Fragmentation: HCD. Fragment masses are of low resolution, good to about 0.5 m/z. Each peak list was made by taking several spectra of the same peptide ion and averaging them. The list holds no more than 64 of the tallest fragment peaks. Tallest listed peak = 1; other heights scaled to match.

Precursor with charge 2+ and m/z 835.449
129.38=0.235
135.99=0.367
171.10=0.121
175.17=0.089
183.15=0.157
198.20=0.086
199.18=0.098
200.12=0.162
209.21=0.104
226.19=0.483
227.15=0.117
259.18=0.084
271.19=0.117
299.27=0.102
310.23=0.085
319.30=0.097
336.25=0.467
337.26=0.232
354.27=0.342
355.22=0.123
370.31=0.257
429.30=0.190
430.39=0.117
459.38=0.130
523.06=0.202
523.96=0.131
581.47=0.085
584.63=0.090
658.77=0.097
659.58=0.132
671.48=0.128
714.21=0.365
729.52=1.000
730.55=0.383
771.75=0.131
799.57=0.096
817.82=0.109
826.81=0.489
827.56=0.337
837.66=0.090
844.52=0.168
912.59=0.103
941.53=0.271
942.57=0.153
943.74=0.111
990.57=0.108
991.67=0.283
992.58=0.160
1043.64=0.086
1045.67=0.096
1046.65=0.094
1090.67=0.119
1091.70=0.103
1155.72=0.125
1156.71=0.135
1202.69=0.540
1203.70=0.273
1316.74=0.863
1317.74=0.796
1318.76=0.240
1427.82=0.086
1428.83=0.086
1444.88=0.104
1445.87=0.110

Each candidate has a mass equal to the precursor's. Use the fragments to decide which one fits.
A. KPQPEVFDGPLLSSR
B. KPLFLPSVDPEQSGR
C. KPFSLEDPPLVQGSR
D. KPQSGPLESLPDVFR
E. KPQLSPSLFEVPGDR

A: KPQPEVFDGPLLSSR.

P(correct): 99%
Peak assignments: 175.17: y1 | 729.52: y7 | 844.52: y8 | 991.67: y9 | 1090.67: y10 | 1316.74: y12 | 1444.88: y13 | 771.75: y14++ | 226.19: b2 | 354.27: b3 | 941.53: b8 | 1202.69: y11-NH3 | 1427.82: y13-NH3 | 209.21: b2-NH3 | 336.25: b3-H2O | 198.20: a2 | 826.81: p-H2O++ | 730.55: y7 M+1 | 942.57: b8 M+1 | 992.58: y9 M+1 | 1091.70: y10 M+1 | 1203.70: y11-NH3 M+1 | 1317.74: y12 M+1 | 1428.83: y13-NH3 M+1 | 1445.87: y13 M+1